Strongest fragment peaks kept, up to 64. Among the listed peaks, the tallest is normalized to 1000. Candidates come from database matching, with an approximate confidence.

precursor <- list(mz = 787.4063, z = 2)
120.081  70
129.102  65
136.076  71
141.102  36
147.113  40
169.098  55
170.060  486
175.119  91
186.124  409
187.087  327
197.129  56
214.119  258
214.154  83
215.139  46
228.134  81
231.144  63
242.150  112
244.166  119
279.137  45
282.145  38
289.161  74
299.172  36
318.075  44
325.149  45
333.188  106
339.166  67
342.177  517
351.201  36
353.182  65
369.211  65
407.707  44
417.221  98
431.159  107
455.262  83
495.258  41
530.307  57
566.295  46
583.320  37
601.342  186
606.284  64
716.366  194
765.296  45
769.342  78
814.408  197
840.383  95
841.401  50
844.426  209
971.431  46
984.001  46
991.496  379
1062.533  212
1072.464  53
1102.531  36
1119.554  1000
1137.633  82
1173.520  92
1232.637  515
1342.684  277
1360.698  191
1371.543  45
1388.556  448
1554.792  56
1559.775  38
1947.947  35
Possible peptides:
1) NVQLGAFQDALQNR [0.99]
Modified residues: none
Chemical formula: C67H108N22O22
Error: -1.8 ppm
Explained intensity: 61%
Order taken from the database: N1-V2
What each peak is: 175.12 -> y1; 289.16 -> y2; 417.22 -> y3; 530.31 -> y4; 601.34 -> y5; 716.37 -> y6; 844.43 -> y7; 991.50 -> y8; 1062.53 -> y9; 1119.55 -> y10; 1232.64 -> y11; 1360.70 -> y12; 214.12 -> b2; 342.18 -> b3; 455.26 -> b4; 583.32 -> b6; 1102.53 -> y10-NH3; 1342.68 -> y12-H2O; 325.15 -> b3-NH3; 495.26 -> b5-NH3; 566.30 -> b6-NH3; 186.12 -> a2; 214.15 -> QL-CO internal; 228.13 -> VQ internal; 242.15 -> QL internal; 299.17 -> QLG internal; 120.08 -> immonium F

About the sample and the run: The specimen is from Arabidopsis thaliana. Recorded for this sample: strain: Col-0; material: root; treatment: biotin 150 µM, 1 h; extract: streptavidin pull-down of biotinylated proteins. Proteins were subjected to digestion with trypsin. The instrument was Q Exactive HF. The software merged each recognised isotope cluster into one peak at charge 1.